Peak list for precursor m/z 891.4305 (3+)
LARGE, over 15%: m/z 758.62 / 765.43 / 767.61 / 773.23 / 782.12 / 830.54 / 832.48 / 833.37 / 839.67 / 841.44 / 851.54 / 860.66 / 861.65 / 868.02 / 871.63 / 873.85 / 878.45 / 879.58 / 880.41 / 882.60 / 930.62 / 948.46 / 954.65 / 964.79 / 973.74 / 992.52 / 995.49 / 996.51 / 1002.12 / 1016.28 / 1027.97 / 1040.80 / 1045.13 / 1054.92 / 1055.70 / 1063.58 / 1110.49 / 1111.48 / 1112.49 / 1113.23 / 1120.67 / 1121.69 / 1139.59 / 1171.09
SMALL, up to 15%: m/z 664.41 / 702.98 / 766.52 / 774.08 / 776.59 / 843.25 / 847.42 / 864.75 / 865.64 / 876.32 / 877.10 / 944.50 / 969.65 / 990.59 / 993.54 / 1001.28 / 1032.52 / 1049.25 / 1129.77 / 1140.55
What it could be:
* PSDDTKGFFDPNTEENLTYLQLK - 0.90
Monoisotopic mass: 2671.2653 Da
Precursor error: +1.6 ppm
Intensity explained: 24%
Backbone bonds with an ion: 8 of 22
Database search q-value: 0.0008
Protein: Desmoplakin (DSP, P15924)
Taxon: Homo sapiens
Peak assignments:
- 664.41: y5
- 765.43: y6
- 878.45: y7
- 992.52: y8
- 1121.69: y9
- 782.12: y13^2
- 839.67: y14^2
- 1129.77: y19^2
- 995.49: b9
- 1110.49: b10
- 776.59: b14^2
- 954.65: b17^2
- 766.52: y6 iso1
- 993.54: y8 iso1
- 1111.48: b10 iso1

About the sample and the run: Organism(s): Homo sapiens. Cleavage enzyme: trypsin. Fragmentation type: CID. Low-resolution MS/MS; allow 0.5 m/z on fragment masses.